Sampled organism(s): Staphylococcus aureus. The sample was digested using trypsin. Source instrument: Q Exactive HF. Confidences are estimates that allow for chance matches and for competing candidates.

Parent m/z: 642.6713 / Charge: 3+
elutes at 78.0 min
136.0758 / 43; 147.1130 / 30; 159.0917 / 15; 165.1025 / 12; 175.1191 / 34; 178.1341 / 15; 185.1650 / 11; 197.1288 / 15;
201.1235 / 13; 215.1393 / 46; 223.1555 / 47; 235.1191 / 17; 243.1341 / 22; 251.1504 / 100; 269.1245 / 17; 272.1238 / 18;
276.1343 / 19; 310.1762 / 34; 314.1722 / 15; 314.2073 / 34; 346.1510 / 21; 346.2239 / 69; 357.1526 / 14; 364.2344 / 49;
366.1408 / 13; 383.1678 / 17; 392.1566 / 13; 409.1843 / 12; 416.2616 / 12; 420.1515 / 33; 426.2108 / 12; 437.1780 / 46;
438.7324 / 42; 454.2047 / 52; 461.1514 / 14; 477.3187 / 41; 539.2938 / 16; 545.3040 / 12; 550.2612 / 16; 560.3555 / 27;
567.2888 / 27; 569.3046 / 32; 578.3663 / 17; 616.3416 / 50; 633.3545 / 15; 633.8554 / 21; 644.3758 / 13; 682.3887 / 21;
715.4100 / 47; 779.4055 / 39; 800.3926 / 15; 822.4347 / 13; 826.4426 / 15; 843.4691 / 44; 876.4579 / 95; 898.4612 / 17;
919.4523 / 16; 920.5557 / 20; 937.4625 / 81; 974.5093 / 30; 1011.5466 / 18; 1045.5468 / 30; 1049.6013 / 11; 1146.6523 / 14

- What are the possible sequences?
  HLLLTEDDIPGNNAIYK (prob. 99%)

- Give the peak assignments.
  147.1130: y1+
310.1762: y2+
779.4055: y7+
876.4579: y8+
438.7324: y8++
251.1504: b2+
364.2344: b3+
477.3187: b4+
578.3663: b5+
822.4347: b7+
937.4625: b8+
346.2239: b3-H2O+
560.3555: b5-H2O+
919.4523: b8-H2O+
223.1555: a2+
197.1288: internal LT-H2O
215.1393: internal LT
269.1245: internal PGN
357.1526: internal GNNA
383.1678: internal PGNN
454.2047: internal PGNNA
461.1514: internal TEDD
567.2888: internal PGNNAI
136.0758: Imm-Y

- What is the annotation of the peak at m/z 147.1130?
  The signal at m/z 147.1130 is annotated y1+: the last residue (K), charge 1+.

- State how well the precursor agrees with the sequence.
  The calculated value is m/z 642.6704, and the resulting error is +1.4 ppm.